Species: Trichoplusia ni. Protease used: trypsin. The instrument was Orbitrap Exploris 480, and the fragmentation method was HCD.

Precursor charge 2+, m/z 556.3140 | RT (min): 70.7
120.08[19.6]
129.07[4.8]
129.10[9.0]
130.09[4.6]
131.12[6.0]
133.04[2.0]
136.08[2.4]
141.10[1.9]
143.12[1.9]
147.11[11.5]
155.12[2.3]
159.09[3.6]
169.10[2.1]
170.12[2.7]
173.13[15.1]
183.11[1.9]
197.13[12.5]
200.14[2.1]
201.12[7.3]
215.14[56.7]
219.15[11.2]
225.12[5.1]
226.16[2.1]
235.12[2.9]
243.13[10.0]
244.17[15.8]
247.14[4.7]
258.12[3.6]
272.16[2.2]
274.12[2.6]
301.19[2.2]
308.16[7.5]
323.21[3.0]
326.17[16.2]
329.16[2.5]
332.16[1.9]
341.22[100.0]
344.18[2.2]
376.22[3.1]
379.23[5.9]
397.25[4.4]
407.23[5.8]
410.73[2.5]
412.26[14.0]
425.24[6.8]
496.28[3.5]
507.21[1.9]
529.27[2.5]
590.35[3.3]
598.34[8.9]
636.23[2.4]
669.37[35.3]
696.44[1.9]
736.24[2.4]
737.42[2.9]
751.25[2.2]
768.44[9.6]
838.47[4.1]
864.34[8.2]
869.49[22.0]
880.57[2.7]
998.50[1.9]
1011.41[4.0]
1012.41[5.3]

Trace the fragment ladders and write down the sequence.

The precursor has m/z 556.3140 and charge 2+, which gives a neutral mass of 1110.613 Da.

In the y series, reading runs from the C-terminus and begins at water plus a proton (19.018):
y1 147.11: +128.09 = K
y2 244.17: +97.06 = P
y3 341.22: +97.05 = P
y4 412.26: +71.04 = A
y5 598.34: +186.08 = W
y6 669.37: +71.03 = A
y7 768.44: +99.07 = V
y8 869.49: +101.05 = T
Gap from the last y ion to MH+: 242.13 = a gap consistent with E + L/I, or K + N

b series, N-terminal residue first, counted from a proton (1.007):
b2 243.13: +242.12 = a gap consistent with E + L/I, or K + N
b3 344.18: +101.05 = T

That gives [242.12 Da]TVAWAPPK; these steps do not settle the rest.

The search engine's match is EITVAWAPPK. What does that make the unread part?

242.12: EI, 242.127 by calculation
Its calculated mass is 1110.607 Da, and the precursor gives 1110.613.

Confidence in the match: very likely
Peak labels:
129.10: y1-H2O
130.09: y1-NH3
141.10: int. AP-CO
147.11: y1
159.09: immonium W
169.10: int. AP
173.13: int. TV-CO
183.11: int. TV-H2O
201.12: int. TV
215.14: a2
225.12: b2-H2O
226.16: y2-H2O
243.13: b2
244.17: y2
258.12: int. AW
272.16: int. TVA
323.21: y3-H2O
326.17: b3-H2O
329.16: int. AWA
341.22: y3
344.18: b3
412.26: y4
425.24: b4-H2O
496.28: b5-H2O
598.34: y5
669.37: y6
768.44: y7
869.49: y8